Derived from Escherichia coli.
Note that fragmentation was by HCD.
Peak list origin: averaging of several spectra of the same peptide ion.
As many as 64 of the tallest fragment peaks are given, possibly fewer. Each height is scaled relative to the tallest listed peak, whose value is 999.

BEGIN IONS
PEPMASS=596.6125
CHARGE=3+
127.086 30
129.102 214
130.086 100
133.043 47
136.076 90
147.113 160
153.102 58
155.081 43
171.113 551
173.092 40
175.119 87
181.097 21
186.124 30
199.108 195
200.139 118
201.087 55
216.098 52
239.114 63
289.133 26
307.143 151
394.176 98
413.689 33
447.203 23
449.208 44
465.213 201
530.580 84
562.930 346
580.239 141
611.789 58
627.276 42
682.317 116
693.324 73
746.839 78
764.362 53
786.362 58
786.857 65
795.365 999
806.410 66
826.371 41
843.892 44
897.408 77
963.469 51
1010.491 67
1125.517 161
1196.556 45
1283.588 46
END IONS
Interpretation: TPPEERDQAAIDASC[Carbamidomethyl]K [99%]
Modified residues: carbamidomethylation on C15; Calculated mass: 1786.8156 Da; Backbone bonds with an ion: 11 of 15; From protein: Glutathione S-transferase GstB (gstB, P0ACA7); Residues: 120-135
Assigned peaks:
ion	m/z
y1-H2O	129.10
y1-NH3	130.09
immonium C(cam)	133.04
y1	147.11
a2	171.11
b2-H2O	181.10
b2	199.11
y2-H2O	289.13
y2	307.14
y3	394.18
y4-H2O	447.20
y4	465.21
y14^3	530.58
y15^3	562.93
y5	580.24
int(PEERD)	627.28
y12^2	682.32
y6	693.32
y13^2	746.84
y7	764.36
y14-H2O^2	786.36
y14-NH3^2	786.86
y14^2	795.37
y15^2	843.89